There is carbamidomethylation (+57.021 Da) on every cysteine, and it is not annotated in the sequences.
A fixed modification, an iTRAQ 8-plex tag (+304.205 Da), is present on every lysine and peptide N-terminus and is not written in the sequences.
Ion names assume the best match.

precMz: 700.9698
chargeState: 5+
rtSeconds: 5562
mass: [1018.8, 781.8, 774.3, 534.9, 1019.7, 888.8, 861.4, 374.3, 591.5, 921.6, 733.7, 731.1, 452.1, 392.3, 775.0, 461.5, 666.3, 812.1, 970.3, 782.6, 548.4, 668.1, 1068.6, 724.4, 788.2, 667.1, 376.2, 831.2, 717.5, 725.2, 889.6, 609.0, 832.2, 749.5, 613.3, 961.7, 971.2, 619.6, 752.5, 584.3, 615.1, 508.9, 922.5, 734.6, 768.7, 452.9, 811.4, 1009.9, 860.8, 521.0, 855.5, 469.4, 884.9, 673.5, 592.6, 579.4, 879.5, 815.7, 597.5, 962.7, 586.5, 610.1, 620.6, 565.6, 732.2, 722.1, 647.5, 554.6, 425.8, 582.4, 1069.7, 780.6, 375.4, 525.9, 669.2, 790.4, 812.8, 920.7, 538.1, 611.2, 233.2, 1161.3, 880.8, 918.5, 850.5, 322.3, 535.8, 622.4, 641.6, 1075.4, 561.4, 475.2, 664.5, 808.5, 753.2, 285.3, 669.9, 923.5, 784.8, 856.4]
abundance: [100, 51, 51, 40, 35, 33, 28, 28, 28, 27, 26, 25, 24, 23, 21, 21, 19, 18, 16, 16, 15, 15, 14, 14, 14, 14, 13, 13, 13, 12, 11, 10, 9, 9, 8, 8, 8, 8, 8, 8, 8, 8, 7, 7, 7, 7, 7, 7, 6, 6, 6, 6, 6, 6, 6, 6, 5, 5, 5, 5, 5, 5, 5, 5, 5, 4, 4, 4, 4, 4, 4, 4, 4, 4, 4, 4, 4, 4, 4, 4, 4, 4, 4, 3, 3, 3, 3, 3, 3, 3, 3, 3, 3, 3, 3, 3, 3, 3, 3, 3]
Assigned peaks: 322.3 -> y2 +FR, 469.4 -> y3 +F, 584.3 -> y4 +D, 609.0 -> y7 2+ +SIK, 731.1 -> y9 2+ +ED, 831.2 -> y11 2+ +VT, 888.8 -> y12 2+ +D, 970.3 -> y13 2+ +Y, 1018.8 -> y14 2+ +P, 717.5 -> y15 3+ +L, 774.3 -> y17 3+ +GN, 812.1 -> y18 3+ +L, 392.3 -> b1 +S, 586.5 -> b3 +PP, 749.5 -> b4 +Y, 850.5 -> b5 +T, 921.6 -> b6 +A, 1068.6 -> b7 +F, 534.9 -> b7 2+, 591.5 -> b8 2+ +L, 733.7 -> b11 2+ +GNL, 461.5 -> b6 2+ or a2, 781.8 -> b12 2+ or y10 2+, 922.5 -> b6 iso1, 1069.7 -> b7 iso1
Peptide call: SPPYTAFLGNLPYDVTEDSIKDFFR (confidence 0.99)
Theoretical neutral mass: 3499.8125 Da; Precursor mass error: +0.0 ppm; Bonds covered: 17 of 24; Measured neutral mass: 3499.813 Da; Residues whose order the peaks leave open: G9-N10, V15-T16, E17-D18, S19-K21, F24-R25

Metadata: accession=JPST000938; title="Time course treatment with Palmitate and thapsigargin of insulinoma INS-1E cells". The sample was prepared from Rattus rattus. Recorded for this sample: material: INS-1E insulinoma cells; strain: INS-1E. For digestion, trypsin was used. Instrument used: LTQ Orbitrap Velos. Fragmentation used: CID. The fragment scans are low resolution (about ±0.5 m/z).